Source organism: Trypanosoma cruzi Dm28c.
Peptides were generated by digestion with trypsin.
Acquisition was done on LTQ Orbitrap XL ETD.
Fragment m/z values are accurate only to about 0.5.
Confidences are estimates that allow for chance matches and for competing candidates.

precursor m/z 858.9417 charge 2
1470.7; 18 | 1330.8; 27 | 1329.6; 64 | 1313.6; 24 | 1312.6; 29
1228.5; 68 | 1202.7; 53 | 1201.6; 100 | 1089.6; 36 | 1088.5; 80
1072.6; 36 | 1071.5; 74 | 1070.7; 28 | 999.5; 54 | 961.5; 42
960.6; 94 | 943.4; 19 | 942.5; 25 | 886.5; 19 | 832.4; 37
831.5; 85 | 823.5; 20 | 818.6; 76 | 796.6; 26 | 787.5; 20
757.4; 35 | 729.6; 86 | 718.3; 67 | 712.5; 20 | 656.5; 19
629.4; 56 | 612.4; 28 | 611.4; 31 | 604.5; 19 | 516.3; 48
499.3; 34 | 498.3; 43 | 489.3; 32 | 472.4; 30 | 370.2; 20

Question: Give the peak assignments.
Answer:
- 489.3: y4
- 604.5: y5
- 718.3: y6
- 831.5: y7
- 960.6: y8
- 1088.5: y9
- 1201.6: y10
- 1329.6: y11
- 729.6: y12^2
- 516.3: b5
- 629.4: b6
- 757.4: b7
- 886.5: b8
- 999.5: b9
- 1228.5: b11
- 942.5: y8-18
- 1070.7: y9-18
- 656.5: y11-18^2
- 370.2: b4-18
- 498.3: b5-18
- 611.4: b6-18
- 832.4: y7+i
- 943.4: y8-18+i
- 961.5: y8+i
- 1089.6: y9+i
- 1202.7: y10+i
- 1330.8: y11+i

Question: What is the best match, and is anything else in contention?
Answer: SGDKQLQELNDQLTK
Certainty: secure

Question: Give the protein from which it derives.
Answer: C2 domain-containing protein (TCDM_11424, V5B4V3), residues 678 to 692.